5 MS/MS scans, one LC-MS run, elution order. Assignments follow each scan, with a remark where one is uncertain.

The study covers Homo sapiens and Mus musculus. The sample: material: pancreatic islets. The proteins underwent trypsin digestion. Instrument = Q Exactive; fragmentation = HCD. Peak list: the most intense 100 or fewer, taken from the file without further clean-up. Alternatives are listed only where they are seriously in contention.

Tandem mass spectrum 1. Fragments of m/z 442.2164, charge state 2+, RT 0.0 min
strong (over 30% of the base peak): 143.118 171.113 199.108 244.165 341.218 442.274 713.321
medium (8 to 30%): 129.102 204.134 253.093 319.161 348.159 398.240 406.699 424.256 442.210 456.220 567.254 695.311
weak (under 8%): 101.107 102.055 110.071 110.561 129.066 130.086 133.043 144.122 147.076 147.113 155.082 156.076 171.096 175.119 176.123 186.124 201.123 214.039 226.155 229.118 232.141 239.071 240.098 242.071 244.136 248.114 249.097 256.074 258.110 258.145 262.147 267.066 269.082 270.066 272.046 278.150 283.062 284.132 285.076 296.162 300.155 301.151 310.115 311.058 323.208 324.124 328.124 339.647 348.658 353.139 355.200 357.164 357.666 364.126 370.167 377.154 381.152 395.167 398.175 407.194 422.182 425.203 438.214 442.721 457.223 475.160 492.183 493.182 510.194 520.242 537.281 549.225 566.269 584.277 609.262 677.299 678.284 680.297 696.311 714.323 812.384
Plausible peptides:
- AVEQHN[Deamidated]GK	0.99
Mods: deamidation on N6
Formula: C36H58N12O14
Mass error: -1.5 ppm
Cleavages seen: 7 of 7
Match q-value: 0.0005
Precursor neutral mass: 882.418 Da
Annotated peaks: 101.107 K immonium, 102.055 E immonium, 110.071 H immonium, 129.102 y(1)-H2O, 130.086 y(1)-NH3, 143.118 a(2), 144.122 a(2) iso1, 147.113 y(1), 171.113 b(2), 186.124 y(2)-H2O, 201.123 internal VE-CO, 204.134 y(2), 229.118 internal VE, 240.098 internal EQ-H2O, 253.093 internal HN[Deamidated], 258.110 internal EQ, 284.132 y(5)-NH3 2+, 300.155 b(3), 301.151 y(3)-H2O, 310.115 internal HN[Deamidated]G, 319.161 y(3), 348.159 y(6)-H2O 2+, 348.658 y(6)-H2O 2+ iso1, 357.164 y(6) 2+, 357.666 y(6) 2+ iso1, 377.154 internal EQH-H2O, 381.152 internal QHN[Deamidated], 395.167 internal EQH, 406.699 y(7) 2+, 456.220 y(4), 457.223 y(4) iso1, 510.194 internal EQHN[Deamidated], 567.254 y(5)-NH3, 584.277 y(5), 680.297 b(6), 695.311 y(6)-H2O, 696.311 y(6)-H2O iso1, 713.321 y(6), 714.323 y(6) iso1, 812.384 y(7)

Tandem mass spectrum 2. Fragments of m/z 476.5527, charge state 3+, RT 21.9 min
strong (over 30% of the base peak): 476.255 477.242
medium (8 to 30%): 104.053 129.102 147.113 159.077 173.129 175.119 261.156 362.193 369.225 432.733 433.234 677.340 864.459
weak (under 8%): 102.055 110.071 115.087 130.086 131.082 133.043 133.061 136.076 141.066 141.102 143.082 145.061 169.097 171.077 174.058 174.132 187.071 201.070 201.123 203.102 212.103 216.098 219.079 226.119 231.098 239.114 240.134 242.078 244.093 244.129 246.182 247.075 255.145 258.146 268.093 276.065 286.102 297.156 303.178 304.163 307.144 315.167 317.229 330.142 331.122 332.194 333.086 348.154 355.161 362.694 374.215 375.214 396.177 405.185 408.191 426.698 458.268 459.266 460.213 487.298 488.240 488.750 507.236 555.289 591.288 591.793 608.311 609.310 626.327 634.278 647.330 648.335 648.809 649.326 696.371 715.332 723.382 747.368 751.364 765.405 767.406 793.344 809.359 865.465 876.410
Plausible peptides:
- MDSTEPAYSEK[Methyl]R	0.90
Mods: methylation on K11
Formula: C59H94N16O23S
Mass error: -2.5 ppm
Cleavages seen: 7 of 11
Precursor neutral mass: 1426.636 Da
Annotated peaks: 102.055 E immonium, 104.053 M immonium, 136.076 Y immonium, 175.119 y(1), 219.079 a(2), 247.075 b(2), 317.229 y(2), 432.733 y(7) 2+, 433.234 y(7) 2+ iso1, 591.288 y(10) 2+, 591.793 y(10) 2+ iso1, 648.809 y(11) 2+, 696.371 y(5), 767.406 y(6), 864.459 y(7), 865.465 y(7) iso1

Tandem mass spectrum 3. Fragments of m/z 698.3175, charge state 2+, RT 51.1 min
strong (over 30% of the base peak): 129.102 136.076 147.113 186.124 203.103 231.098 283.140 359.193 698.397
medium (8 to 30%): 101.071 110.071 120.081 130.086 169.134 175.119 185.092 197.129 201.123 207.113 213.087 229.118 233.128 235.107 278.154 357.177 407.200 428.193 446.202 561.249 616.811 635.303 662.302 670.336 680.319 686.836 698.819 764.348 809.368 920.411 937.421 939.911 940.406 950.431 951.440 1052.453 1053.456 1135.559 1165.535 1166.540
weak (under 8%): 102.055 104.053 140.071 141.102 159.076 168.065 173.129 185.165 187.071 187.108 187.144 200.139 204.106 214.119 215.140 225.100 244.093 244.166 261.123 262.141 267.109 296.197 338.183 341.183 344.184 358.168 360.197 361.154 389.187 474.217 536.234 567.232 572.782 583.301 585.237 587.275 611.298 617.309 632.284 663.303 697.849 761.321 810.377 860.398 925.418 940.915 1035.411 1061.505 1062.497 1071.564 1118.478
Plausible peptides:
- YD[Dehydrated]GKWEVEEMK	0.85
- anything else	0.15
Mods: dehydration on D2
Formula: C63H90N14O20S
Mass error: +2.0 ppm
Cleavages seen: 8 of 10
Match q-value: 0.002
Precursor neutral mass: 1394.620 Da
Annotated peaks: 102.055 E immonium, 104.053 M immonium, 129.102 y(1)-H2O, 130.086 y(1)-NH3, 136.076 Y immonium, 147.113 y(1), 261.123 y(2)-NH3, 278.154 y(2), 283.140 internal D[Dehydrated]GK, 389.187 y(3)-H2O, 407.200 y(3), 428.193 b(4)-H2O, 446.202 b(4), 536.234 y(4), 632.284 b(5), 635.303 y(5), 761.321 b(6), 764.348 y(6), 860.398 b(7), 950.431 y(7), 951.440 y(7) iso1, 1061.505 y(8)-NH3, 1118.478 b(9), 1135.559 y(9)

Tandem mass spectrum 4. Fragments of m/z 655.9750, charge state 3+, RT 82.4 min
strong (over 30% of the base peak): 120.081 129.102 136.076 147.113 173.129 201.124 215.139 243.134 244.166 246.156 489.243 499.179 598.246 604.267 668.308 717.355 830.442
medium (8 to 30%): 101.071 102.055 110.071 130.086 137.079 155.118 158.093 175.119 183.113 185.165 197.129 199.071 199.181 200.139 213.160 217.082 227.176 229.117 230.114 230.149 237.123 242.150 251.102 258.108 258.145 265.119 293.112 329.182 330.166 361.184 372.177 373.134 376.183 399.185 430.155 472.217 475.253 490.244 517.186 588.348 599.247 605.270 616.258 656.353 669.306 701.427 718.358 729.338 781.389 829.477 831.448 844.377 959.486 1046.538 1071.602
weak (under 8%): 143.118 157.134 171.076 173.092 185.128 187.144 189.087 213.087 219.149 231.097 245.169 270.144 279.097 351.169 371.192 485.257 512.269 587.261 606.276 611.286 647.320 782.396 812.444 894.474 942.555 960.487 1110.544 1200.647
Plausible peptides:
- [Carbamidomethyl]-AEDGSVIDYELIDQDAR	0.70
- anything else	0.30
Precursor neutral mass: 1964.903 Da
Annotated peaks: 101.071 a(1), 102.055 E immonium, 136.076 Y immonium, 137.079 Y immonium iso1, 158.093 y(1)-NH3, 175.119 y(1), 230.114 a(2), 246.156 y(2), 258.108 b(2), 361.184 y(3), 373.134 b(3), 430.155 b(4), 472.217 y(4)-NH3, 489.243 y(4), 490.244 y(4) iso1, 499.179 b(5)-H2O, 517.186 b(5), 598.246 b(6)-H2O, 599.247 b(6)-H2O iso1, 604.267 y(5), 605.270 y(5) iso1, 606.276 y(5) iso2, 616.258 b(6), 717.355 y(6), 718.358 y(6) iso1, 729.338 b(7), 830.442 y(7), 831.448 y(7) iso1, 844.377 b(8), 959.486 y(8), 960.487 y(8) iso1

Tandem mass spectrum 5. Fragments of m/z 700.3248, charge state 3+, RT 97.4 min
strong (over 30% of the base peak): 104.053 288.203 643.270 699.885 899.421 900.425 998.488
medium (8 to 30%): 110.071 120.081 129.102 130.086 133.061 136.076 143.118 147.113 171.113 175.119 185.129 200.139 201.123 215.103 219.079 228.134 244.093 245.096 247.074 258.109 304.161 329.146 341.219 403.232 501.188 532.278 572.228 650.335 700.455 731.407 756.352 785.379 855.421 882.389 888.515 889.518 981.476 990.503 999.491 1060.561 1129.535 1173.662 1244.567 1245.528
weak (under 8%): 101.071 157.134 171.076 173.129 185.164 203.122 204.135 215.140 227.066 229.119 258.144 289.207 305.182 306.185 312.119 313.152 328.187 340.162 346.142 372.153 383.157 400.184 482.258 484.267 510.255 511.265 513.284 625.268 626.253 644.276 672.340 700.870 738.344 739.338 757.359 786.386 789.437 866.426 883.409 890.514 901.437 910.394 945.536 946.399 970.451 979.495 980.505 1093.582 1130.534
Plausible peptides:
- DQQEAALVDMVND[Dehydrated]GVEDLR	0.80
- anything else	0.20
Precursor neutral mass: 2097.953 Da
Annotated peaks: 101.071 Q immonium, 104.053 M immonium, 157.134 internal AL-CO, 175.119 y(1), 185.129 internal AL, 201.123 internal VE-CO, 215.103 internal VD, 219.079 internal DM-CO, 227.066 b(2)-NH3, 229.119 internal VE, 244.093 b(2), 247.074 internal DM, 258.109 internal QE, 288.203 y(2), 289.207 y(2) iso1, 328.187 internal LVD, 329.146 internal QEA, 346.142 internal VDM, 372.153 b(3), 383.157 internal D[Dehydrated]GVE, 400.184 internal QEAA, 403.232 y(3), 501.188 b(4), 532.278 y(4), 572.228 b(5), 643.270 b(6), 644.276 b(6) iso1, 738.344 b(7)-H2O, 756.352 b(7), 757.359 b(7) iso1, 785.379 y(7), 786.386 y(7) iso1, 855.421 b(8), 882.389 y(8)-NH3, 899.421 y(8), 900.425 y(8) iso1, 970.451 b(9), 981.476 y(9)-NH3, 998.488 y(9), 999.491 y(9) iso1, 1129.535 y(10), 1130.534 y(10) iso1, 1244.567 y(11)